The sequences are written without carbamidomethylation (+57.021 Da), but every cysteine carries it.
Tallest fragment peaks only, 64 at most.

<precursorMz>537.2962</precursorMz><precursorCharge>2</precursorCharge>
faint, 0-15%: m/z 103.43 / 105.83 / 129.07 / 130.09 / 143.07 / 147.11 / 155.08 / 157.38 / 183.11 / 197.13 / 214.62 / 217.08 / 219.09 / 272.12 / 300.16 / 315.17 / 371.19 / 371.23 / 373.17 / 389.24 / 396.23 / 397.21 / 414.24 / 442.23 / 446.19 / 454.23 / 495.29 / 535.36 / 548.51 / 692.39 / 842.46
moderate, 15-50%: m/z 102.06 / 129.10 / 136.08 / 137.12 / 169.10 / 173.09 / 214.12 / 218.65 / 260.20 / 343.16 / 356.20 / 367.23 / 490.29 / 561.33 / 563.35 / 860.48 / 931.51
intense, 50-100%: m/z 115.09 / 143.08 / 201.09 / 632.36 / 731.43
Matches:
  AAAEVAATEIK	0.99
Modifications: none; Calculated mass: 1072.5764 Da; Intensity explained: 76%; Backbone bonds with an ion: 9 of 10; Protein: Heterogeneous nuclear ribonucleoprotein M (HNRNPM, P52272); Location: 7-17; Observed mass: 1072.578 Da; Order taken from the database: none
Peak identities: 102.06 [Imm-E], 115.09 [a2], 129.10 [y1-H2O], 130.09 [y1-NH3], 143.08 [b2], 147.11 [y1], 155.08 [internal AT-H2O], 173.09 [internal AT], 201.09 [internal AE], 214.12 [b3], 260.20 [y2], 272.12 [internal AAE], 300.16 [internal AEV], 315.17 [a4], 343.16 [b4], 371.19 [internal AAEV], 371.23 [y3-H2O], 373.17 [internal AATE], 389.24 [y3], 414.24 [a5], 442.23 [b5], 490.29 [y4], 561.33 [y5], 632.36 [y6], 731.43 [y7], 842.46 [y8-H2O], 860.48 [y8], 931.51 [y9]

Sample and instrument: Sample source (organism): Homo sapiens. Sample details: material: cultured cells; method: SILAC triplex (light, medium, heavy), Q Exactive HCD DDA; mixed cell types: embryonic stem cells, embryonic stem cell-derived MSC, bone marrow-derived MSC; extract: nuclear protein fraction; fraction: 2. For these spectra the fragmentation method was HCD.